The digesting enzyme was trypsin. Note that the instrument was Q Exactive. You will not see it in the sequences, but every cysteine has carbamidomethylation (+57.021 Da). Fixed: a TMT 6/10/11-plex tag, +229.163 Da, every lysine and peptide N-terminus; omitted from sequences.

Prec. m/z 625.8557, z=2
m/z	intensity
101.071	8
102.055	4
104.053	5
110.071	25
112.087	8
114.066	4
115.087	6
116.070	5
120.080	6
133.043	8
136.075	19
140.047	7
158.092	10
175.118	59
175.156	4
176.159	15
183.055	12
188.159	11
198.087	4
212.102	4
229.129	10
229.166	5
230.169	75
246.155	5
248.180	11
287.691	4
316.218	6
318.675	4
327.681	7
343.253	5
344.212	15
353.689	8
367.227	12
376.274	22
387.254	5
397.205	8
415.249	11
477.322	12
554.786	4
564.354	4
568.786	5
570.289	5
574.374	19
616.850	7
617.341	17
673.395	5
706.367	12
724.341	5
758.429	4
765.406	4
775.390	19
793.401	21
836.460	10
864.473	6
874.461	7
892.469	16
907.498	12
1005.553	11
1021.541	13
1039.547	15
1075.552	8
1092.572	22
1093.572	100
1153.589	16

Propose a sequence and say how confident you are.
  NAYQSVLAR - almost certain, 99%

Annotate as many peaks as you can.
y1+ at 175.12; y2+ at 246.16; y6+ at 673.40; y7+ at 836.46; y8+ at 907.50; b1+ at 344.21; b2+ at 415.25; b4+ at 706.37; b5+ at 793.40; b6+ at 892.47; b7+ at 1005.55; y1-NH3+ at 158.09; y2-NH3+ at 229.13; b5-H2O+ at 775.39; b6-H2O+ at 874.46; a1+ at 316.22; a2+ at 387.25; a5+ at 765.41; a6+ at 864.47; precursor-H2O++ at 616.85; precursor-NH3++ at 617.34; Imm-Q at 101.07; Imm-R-NH3 at 112.09; Imm-Y at 136.08; intact tag at 230.17

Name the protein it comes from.
Mab-21-like HhH/H2TH-like domain-containing protein (NEMVEDRAFT_v1g199927, A7RP02), residues 485 to 493.

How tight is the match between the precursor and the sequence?
m/z (calc) = 625.8564; error = -1.1 ppm.

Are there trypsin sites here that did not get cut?
The peptide contains none.

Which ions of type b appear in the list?
b1, b2, b4, b5, b6 and b7.